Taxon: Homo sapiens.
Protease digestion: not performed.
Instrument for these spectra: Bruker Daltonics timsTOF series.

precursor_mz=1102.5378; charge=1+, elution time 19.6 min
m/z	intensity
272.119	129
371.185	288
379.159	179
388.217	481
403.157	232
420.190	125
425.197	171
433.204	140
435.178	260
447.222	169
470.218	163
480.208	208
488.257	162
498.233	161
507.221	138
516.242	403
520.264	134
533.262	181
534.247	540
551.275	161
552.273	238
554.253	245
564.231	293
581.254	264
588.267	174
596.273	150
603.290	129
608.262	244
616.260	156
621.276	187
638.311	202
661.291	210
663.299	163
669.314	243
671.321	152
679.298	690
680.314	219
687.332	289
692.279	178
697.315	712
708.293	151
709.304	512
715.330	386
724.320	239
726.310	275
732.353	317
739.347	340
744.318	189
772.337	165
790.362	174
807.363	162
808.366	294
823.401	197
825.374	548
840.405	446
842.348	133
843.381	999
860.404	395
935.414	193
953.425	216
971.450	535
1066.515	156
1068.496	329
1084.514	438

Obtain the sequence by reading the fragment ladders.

Precursor m/z 1102.5378 at 1+ works out to 1101.531 Da neutral mass.

y ions, from the C-terminus, starting at water plus a proton (19.018):
y? 388.217: +369.199 = a stretch of undetermined residues
y? 551.275: +163.058 = Y
y? 638.311: +87.036 = S
y? 739.347: +101.036 = T
y? 840.405: +101.058 = T
Subtracting the last y ion from MH+: 262.13 = a gap consistent with V + Y

Series: b; read from: N-terminus; start: a proton (1.007):
b? 552.273: +551.266 = a stretch of undetermined residues
b? 715.330: +163.057 = Y
b? 843.381: +128.051 = Q
b? 971.450: +128.069 = Q
How far from the last b ion to MH+ minus water? 113.08 = L/I

So far the sequence reads [262.13]TTSYQQL, with masses in place of the unread parts. Leu and Ile weigh the same, so both are written L.

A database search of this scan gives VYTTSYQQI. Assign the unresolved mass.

262.13 = VY (calculated 262.132)
The peptide's calculated mass is 1101.534 Da.

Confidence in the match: secure
Fragment ions: 843.381 is b7; 697.315 is b6-18; 825.374 is b7-18; 534.247 is b5-18; 971.450 is b8; 388.217 is y3; 840.405 is y7; 1084.514 is parent-18; 715.330 is b6; 739.347 is y6; 687.332 is a6; 552.273 is b5; 953.425 is b8-18; 480.208 is internal TSYQ; 638.311 is y5; 823.401 is y7-17; 621.276 is y5-17; 533.262 is y4-18; 379.159 is internal SYQ; 447.222 is b4-18; 551.275 is y4; 507.221 is internal SYQQ; 420.190 is internal YQQ